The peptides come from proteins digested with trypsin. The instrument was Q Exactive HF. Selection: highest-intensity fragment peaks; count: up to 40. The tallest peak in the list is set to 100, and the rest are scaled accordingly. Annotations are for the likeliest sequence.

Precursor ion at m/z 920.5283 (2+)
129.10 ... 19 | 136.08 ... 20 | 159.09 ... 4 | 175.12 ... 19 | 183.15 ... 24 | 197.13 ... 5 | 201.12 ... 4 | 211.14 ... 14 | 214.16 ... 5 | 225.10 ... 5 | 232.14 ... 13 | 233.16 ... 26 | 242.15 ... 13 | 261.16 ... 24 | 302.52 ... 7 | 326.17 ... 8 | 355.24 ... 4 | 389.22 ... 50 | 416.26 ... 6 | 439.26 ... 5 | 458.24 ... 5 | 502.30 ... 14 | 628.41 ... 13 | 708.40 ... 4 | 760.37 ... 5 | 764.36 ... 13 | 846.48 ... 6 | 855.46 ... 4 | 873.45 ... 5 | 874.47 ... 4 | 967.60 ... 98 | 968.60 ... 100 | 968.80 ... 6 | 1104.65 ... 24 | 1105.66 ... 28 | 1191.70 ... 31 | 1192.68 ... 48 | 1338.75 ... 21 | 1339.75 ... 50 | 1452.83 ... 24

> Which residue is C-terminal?
Residue: arginine (R).

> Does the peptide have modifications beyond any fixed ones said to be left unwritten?
No, none to report.

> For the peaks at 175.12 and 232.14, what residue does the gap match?
Difference 57.02, in line with glycine (G) (residue mass 57.02).

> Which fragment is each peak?
968.60 [y9+i], 967.60 [y9], 389.22 [b3], 1191.70 [y11], 1105.66 [y10+i], 233.16 [a2], 183.15 [int(PL-CO)], 261.16 [b2], 1104.65 [y10], 1338.75 [y12], 175.12 [y1], 502.30 [b4], 211.14 [int(PL)], 242.15 [int(LQ)], 232.14 [y2], 628.41 [y6], 416.26 [y4], 225.10 [int(SH)], 439.26 [int(PLEV)], 873.45 [b7], 214.16 [int(LQ-CO)], 855.46 [b7-H2O], 355.24 [int(LQL)]

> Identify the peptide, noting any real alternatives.
* FLQLFSHPLEVIALGR, high, 99%

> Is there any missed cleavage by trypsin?
The peptide contains none.

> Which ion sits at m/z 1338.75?
The peak at m/z 1338.75 is the ion y12, which here means the last 12 residues (FSHPLEVIALGR), charge 1+.